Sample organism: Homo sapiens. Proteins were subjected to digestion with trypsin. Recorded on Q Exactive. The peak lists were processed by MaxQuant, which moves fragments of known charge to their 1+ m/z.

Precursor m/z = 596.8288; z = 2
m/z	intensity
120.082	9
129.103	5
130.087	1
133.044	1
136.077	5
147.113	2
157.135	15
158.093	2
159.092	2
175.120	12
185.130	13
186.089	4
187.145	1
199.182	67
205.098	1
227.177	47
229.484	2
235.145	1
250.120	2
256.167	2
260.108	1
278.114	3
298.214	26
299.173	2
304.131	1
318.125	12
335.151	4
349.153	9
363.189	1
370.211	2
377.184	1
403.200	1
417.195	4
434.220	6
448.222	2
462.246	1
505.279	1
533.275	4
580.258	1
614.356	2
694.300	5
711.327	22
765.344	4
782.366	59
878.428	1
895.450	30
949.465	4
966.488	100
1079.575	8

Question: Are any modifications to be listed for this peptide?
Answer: Yes, the peptide is modified: carbamidomethylation on C9.

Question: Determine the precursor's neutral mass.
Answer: Evaluating 2 × (m/z − 1.00728) gives 1191.643 Da.

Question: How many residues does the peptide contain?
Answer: Residue count: 10.

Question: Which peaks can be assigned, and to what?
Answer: 133.044 [imm. C(cam)], 136.077 [imm. Y], 157.135 [int(IA-CO)], 158.093 [y1-NH3], 175.120 [y1], 185.130 [int(IA)], 186.089 [int(AN)], 199.182 [a2], 227.177 [b2], 250.120 [int(NY-CO)], 256.167 [int(AIA)], 260.108 [int(VC(+57.02))], 278.114 [int(NY)], 298.214 [b3], 299.173 [int(IAN)], 318.125 [y2-NH3], 335.151 [y2], 349.153 [int(ANY)], 370.211 [int(AIAN)], 377.184 [int(NYV)], 417.195 [y3-NH3], 434.220 [y3], 448.222 [int(ANYV)], 580.258 [y4-NH3], 694.300 [y5-NH3], 711.327 [y5], 765.344 [y6-NH3], 782.366 [y6], 878.428 [y7-NH3], 895.450 [y7], 949.465 [y8-NH3], 966.488 [y8], 1079.575 [y9]

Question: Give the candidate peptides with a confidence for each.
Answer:
1. IIAIANYVC(+57.02)R | very strong